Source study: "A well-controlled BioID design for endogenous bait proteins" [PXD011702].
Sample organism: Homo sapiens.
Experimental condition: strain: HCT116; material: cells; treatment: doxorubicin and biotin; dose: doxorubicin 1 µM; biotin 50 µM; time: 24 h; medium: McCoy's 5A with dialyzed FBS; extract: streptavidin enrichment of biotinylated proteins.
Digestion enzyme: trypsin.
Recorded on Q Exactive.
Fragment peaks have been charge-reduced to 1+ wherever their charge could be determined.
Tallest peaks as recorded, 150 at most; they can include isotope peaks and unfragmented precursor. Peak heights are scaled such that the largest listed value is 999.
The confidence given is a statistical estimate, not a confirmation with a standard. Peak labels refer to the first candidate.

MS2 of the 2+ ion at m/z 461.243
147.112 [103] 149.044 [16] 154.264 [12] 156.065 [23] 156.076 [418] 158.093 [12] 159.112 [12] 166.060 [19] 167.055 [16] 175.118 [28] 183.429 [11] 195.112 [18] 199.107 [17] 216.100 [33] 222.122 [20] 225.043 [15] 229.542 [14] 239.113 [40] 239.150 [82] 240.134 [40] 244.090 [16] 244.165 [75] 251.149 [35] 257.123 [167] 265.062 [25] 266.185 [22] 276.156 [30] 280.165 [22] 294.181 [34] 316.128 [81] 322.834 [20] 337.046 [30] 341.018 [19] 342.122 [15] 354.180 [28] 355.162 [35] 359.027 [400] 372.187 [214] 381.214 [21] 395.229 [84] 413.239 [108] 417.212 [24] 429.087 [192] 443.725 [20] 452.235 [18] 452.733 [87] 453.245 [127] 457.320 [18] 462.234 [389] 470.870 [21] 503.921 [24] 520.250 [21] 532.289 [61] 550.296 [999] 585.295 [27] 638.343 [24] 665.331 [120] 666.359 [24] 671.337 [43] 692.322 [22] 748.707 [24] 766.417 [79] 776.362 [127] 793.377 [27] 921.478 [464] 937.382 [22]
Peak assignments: y5 = 550.296 | p = 921.478 | y1 = 156.076 | b3 = 372.187 | y2 = 257.123 | y4 = 453.245 | y7-NH3 = 776.362 | y6 = 665.331 | p-NH3^2+ = 452.733 | internal PPVT = 395.229 | b2-H2O = 239.150 | b7 = 766.417 | y5-H2O = 532.289 | y2-H2O = 239.113 | b2-NH3 = 240.134 | b3-NH3 = 355.162 | internal PPV = 294.181 | b3-H2O = 354.180 | y7 = 793.377 | p-H2O^2+ = 452.235 | internal PP = 195.112 | internal QD = 244.090
Possible peptides: {"KQDPPVTH": "99%"}
PTMs: none | Molecular formula: C40H64N12O13 | Theoretical neutral mass: 920.4716 Da | Bonds covered: 6 of 7 | Source protein: DnaJ homolog subfamily B member 1 (DNAJB1, P25685) | Location: 159-166 | Stretches of unproven order: P5-V6